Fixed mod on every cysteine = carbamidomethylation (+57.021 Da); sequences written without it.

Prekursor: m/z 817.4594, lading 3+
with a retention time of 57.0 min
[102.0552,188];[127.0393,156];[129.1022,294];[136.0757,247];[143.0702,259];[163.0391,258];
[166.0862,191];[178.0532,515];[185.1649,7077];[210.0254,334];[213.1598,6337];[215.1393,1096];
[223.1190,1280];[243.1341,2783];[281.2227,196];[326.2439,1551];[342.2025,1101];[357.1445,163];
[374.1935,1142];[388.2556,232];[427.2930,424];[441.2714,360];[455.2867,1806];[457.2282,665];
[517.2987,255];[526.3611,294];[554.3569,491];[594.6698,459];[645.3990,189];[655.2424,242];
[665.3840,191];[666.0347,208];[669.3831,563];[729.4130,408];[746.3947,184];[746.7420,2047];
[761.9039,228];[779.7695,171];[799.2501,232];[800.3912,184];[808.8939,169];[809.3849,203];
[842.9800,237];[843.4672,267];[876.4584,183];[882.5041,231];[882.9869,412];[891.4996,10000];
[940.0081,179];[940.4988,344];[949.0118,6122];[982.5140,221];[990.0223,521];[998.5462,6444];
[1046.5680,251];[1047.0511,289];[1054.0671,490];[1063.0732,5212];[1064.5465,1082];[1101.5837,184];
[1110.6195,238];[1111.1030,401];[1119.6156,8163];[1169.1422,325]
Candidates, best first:
- LVLEVDPNIQAVRTQEKEQIK, probability 0.99
Monoisotopic mass: 2449.3540 Da | Matched intensity: 87% | Bonds covered: 12 of 20 | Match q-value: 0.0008 | Protein match: Keratin, type II cytoskeletal 8 (KRT8, P05787) | Precursor neutral mass: 2449.356 Da
Annotated peaks:
102.0552 → immonium E
129.1022 → y1-H2O
185.1649 → a2
213.1598 → b2
215.1393 → LE-CO internal
243.1341 → LE internal
326.2439 → b3
342.2025 → VLE internal
388.2556 → y3
427.2930 → a4
441.2714 → VLEV internal
455.2867 → b4
457.2282 → LEVD internal
517.2987 → y4
526.3611 → a5
554.3569 → b5
645.3990 → y5
665.3840 → y11(2+)
669.3831 → b6
729.4130 → y12(2+)
746.7420 → y19(3+)
779.7695 → y20(3+)
842.9800 → y14(2+)
882.9869 → y15-NH3(2+)
891.4996 → y15(2+)
940.0081 → y16-H2O(2+)
940.4988 → y16-NH3(2+)
949.0118 → y16(2+)
990.0223 → y17-NH3(2+)
998.5462 → y17(2+)
1054.0671 → y18-H2O(2+)
1063.0732 → y18(2+)
1111.1030 → y19-NH3(2+)
1119.6156 → y19(2+)
1169.1422 → y20(2+)

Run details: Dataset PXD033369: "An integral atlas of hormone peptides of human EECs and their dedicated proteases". organism=Homo sapiens. Recorded for this sample: genotype: CPE knockout. These are peptides measured without any protease digest. Spectra from Orbitrap Exploris 480.